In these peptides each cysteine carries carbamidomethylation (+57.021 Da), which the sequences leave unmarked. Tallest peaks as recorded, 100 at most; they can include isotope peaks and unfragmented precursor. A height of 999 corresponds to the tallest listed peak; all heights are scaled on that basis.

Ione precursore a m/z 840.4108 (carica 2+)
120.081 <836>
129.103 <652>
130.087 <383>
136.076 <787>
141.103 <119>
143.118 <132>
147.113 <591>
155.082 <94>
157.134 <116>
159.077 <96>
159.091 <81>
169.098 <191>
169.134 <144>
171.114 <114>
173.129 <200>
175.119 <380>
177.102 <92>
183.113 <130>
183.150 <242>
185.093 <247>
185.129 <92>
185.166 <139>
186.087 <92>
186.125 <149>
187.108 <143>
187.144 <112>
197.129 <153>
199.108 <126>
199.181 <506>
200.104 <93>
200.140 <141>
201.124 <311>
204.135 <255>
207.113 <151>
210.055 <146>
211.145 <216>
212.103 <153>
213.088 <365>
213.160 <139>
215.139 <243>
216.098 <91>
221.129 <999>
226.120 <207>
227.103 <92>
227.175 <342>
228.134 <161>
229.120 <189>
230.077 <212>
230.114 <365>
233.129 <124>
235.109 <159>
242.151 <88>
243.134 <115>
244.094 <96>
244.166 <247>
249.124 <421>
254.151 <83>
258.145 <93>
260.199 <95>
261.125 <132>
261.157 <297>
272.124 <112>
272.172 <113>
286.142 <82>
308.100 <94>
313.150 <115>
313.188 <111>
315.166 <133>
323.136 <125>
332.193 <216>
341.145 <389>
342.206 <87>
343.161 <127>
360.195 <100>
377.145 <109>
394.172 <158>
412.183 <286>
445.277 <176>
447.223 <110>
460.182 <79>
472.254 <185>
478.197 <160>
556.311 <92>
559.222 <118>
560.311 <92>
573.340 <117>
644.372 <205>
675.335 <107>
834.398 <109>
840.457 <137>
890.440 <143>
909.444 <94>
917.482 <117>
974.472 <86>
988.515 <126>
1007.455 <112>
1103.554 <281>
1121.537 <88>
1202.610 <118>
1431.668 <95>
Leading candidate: TFNDVDACIAQLANK (near certain, 99%)
PTMs: only the fixed ones
Formula: C71H114N20O25S
Cleavages seen: 11 of 14
Organism: Caenorhabditis elegans
Observed mass: 1678.807 Da
Residues the ladder does not order: T1-F2, N3-D4, C8-I9
Explained peaks: Imm-F (120.081), y1-18 (129.103), y1-17 (130.087), y1 (147.113), a2 (221.129), b2 (249.124), y2 (261.157), int VDA (286.142), int IAQ (313.188), y3-17 (315.166), y3 (332.193), int FND (377.145), y4 (445.277), b4-18 (460.182), b4 (478.197), y5-17 (556.311), y5 (573.340), y6 (644.372), y8 (917.482), y9 (988.515), y10 (1103.554), y11 (1202.610), y13 (1431.668)

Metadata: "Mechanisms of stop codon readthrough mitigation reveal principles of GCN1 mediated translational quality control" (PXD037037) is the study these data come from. Species in the dataset: Caenorhabditis elegans and Homo sapiens. The enzyme used for digestion was trypsin. The peptide ions were fragmented by HCD; the mass spectrometer was Q Exactive HF.